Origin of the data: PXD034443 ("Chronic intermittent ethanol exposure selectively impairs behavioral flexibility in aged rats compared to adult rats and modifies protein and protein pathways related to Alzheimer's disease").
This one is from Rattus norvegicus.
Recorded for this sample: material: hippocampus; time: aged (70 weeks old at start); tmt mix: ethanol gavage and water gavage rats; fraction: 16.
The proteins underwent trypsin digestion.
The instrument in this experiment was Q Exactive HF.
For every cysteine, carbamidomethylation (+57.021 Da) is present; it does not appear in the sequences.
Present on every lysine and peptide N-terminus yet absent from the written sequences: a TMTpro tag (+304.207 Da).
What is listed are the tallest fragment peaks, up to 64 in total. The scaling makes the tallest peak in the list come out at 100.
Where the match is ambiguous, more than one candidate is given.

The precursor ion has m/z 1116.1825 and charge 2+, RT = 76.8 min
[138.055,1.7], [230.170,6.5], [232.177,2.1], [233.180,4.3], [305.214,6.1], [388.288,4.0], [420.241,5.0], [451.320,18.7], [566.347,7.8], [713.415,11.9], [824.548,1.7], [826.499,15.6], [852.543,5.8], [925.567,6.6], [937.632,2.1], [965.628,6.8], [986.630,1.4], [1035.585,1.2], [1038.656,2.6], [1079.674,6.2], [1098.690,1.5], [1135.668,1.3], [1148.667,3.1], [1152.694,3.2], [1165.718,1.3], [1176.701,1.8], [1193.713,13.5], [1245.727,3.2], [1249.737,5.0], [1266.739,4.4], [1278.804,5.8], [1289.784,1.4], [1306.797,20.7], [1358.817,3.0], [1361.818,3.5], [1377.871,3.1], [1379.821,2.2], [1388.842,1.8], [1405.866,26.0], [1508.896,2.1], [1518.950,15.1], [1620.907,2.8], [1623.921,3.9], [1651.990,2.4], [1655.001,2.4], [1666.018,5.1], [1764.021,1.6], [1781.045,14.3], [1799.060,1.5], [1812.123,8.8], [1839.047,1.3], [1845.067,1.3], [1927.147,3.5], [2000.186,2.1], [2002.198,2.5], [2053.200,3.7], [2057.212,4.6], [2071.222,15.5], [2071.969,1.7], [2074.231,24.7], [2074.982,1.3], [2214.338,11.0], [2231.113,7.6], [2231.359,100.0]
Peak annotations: 451.320 y_1, 566.347 y_2, 713.415 y_3, 826.499 y_4, 925.567 y_5, 1038.656 y_6, 1152.694 y_7, 1266.739 y_8, 1379.821 y_9, 1812.123 y_10, 420.241 b_1, 852.543 b_2, 965.628 b_3, 1079.674 b_4, 1193.713 b_5, 1306.797 b_6, 1405.866 b_7, 1518.950 b_8, 1666.018 b_9, 1781.045 b_10, 1135.668 y_7-NH3, 1361.818 y_9-H2O, 1388.842 b_7-NH3, 1764.021 b_10-NH3, 824.548 a_2, 937.632 a_3, 1165.718 a_5, 1278.804 a_6, 1377.871 a_7, 2231.359 precursor, 305.214 whole tag
Proposed peptide: DKLNNLVLFDK
Confidence: very strong, 99%
Chemical formula: C84[13C]21H174N18[15N]6O27
Monoisotopic mass: 2230.3507 Da
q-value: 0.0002